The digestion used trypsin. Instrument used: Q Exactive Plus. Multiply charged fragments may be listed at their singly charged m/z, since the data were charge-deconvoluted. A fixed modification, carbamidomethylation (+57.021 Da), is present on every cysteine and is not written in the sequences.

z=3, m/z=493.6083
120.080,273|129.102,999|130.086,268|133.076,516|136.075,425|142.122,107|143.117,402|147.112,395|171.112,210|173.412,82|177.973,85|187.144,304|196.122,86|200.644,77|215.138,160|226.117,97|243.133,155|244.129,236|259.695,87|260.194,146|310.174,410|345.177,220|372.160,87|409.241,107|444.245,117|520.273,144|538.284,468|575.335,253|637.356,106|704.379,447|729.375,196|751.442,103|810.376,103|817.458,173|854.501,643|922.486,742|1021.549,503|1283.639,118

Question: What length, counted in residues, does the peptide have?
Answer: 13 residues long.

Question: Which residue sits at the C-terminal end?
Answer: Lysine (K)

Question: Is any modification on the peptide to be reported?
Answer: No.

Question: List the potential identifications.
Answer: LTDKVGDLVEVYK (0.99)

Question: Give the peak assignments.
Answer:
- 129.102: y1-H2O
- 130.086: y1-NH3
- 136.075: imm Y
- 147.112: y1
- 187.144: a2
- 215.138: b2
- 244.129: internal DK
- 310.174: y2
- 345.177: internal TDK
- 409.241: y3
- 444.245: internal TDKV
- 520.273: y4-H2O
- 538.284: y4
- 637.356: y5
- 729.375: b7
- 922.486: y8
- 1021.549: y9

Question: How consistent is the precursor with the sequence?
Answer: With a calculated m/z of 493.6082, the error comes to +0.2 ppm.